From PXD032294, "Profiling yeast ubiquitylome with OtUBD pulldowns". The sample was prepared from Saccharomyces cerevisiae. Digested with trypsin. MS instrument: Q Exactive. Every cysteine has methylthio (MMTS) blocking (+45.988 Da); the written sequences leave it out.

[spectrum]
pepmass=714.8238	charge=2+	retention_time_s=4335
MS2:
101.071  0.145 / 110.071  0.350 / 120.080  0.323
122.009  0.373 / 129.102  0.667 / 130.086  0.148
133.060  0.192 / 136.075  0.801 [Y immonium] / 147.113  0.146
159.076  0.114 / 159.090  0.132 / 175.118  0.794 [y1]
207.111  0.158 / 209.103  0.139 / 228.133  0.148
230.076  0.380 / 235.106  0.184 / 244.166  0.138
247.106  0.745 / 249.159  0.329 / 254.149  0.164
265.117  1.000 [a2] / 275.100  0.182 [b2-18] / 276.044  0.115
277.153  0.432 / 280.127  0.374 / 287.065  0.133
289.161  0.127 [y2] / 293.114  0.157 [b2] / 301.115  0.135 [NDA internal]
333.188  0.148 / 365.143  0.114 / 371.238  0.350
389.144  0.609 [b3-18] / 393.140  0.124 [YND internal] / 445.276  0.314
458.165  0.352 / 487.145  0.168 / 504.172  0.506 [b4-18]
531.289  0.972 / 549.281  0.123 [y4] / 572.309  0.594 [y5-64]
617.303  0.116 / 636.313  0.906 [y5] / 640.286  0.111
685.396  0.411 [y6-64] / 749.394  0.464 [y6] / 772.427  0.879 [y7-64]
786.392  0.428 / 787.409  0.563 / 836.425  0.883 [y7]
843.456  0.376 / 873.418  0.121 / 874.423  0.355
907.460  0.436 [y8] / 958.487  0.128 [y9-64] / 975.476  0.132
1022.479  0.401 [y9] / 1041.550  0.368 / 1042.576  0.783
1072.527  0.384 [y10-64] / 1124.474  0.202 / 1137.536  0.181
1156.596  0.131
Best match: EYNDASLSM(ox)LNR
Probability: 0.99
Modified residues: oxidation on M9; Chemical formula: C58H93N17O23S; Share of listed intensity explained: 45%; Cleavages seen: 9 of 11; Precursor neutral mass: 1427.633 Da; Stretches of unproven order: E1-Y2, M9-L10